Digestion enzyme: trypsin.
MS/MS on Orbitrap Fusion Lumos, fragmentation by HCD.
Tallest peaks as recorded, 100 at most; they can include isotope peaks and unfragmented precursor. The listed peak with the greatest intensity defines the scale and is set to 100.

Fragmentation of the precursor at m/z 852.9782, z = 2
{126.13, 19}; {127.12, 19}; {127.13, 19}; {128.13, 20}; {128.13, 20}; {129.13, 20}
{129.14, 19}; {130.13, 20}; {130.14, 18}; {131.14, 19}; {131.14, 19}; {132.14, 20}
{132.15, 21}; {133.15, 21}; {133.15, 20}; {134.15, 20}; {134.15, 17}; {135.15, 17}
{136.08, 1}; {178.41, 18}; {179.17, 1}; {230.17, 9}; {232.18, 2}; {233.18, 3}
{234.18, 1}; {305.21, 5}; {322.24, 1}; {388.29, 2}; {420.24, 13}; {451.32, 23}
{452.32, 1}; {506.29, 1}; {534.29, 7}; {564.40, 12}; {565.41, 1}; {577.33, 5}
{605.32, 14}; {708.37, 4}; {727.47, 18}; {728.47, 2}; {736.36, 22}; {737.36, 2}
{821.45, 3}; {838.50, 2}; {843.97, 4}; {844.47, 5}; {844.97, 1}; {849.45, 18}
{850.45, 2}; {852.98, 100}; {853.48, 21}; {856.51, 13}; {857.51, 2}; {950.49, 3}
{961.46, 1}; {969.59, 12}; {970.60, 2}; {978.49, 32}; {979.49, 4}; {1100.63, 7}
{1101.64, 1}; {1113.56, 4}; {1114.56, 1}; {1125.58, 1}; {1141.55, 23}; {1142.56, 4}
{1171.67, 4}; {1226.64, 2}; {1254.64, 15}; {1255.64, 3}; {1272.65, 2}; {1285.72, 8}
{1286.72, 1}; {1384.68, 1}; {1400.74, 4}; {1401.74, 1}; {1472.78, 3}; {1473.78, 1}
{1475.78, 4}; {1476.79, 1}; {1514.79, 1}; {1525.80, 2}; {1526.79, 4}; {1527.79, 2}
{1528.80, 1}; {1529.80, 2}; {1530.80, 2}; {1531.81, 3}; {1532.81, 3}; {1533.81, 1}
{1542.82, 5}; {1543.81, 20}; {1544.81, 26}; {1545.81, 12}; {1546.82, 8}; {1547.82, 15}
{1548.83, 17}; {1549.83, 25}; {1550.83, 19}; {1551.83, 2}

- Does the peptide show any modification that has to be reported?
  Yes, the peptide is modified: a TMTpro tag on the N-terminus and a TMTpro tag on K9.

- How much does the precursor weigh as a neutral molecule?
  With 1.00728 as the proton mass, (m/z − 1.00728) × 2 = 1703.942 Da.

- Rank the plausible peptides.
  [TMTpro]-DNAMLEYLK[TMTpro]
Est. probability: 0.99

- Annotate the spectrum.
  126.13 = reporter | 127.12 = reporter | 127.13 = reporter | 128.13 = reporter | 128.13 = reporter | 129.13 = reporter | 129.14 = reporter | 130.13 = reporter | 130.14 = reporter | 131.14 = reporter | 131.14 = reporter | 132.14 = reporter | 132.15 = reporter | 133.15 = reporter | 133.15 = reporter | 134.15 = reporter | 134.15 = reporter | 135.15 = reporter | 136.08 = immonium Y | 305.21 = tag ion | 420.24 = b1 | 451.32 = y1 | 452.32 = y1 isotope | 506.29 = a2 | 534.29 = b2 | 564.40 = y2 | 565.41 = y2 isotope | 577.33 = a3 | 605.32 = b3 | 708.37 = a4 | 727.47 = y3 | 728.47 = y3 isotope | 736.36 = b4 | 737.36 = b4 isotope | 821.45 = a5 | 838.50 = y4-H2O | 843.97 = parent-H2O++ | 844.47 = parent-NH3++ | 844.97 = parent-NH3++ isotope | 849.45 = b5 | 850.45 = b5 isotope | 852.98 = parent++ | 853.48 = parent++ isotope | 856.51 = y4 | 857.51 = y4 isotope | 950.49 = a6 | 961.46 = b6-NH3 | 969.59 = y5 | 970.60 = y5 isotope | 978.49 = b6 | 979.49 = b6 isotope | 1100.63 = y6 | 1101.64 = y6 isotope | 1113.56 = a7 | 1114.56 = a7 isotope | 1141.55 = b7 | 1142.56 = b7 isotope | 1171.67 = y7 | 1226.64 = a8 | 1254.64 = b8 | 1255.64 = b8 isotope | 1285.72 = y8 | 1286.72 = y8 isotope

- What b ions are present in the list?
  b1, b2, b3, b4, b5, b6, b7 and b8.

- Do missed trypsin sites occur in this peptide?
  None were missed.

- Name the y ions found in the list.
  y1, y2, y3, y4, y5, y6, y7 and y8.

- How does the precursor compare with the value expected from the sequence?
  Since the calculated m/z is 852.9779, the error works out to +0.3 ppm.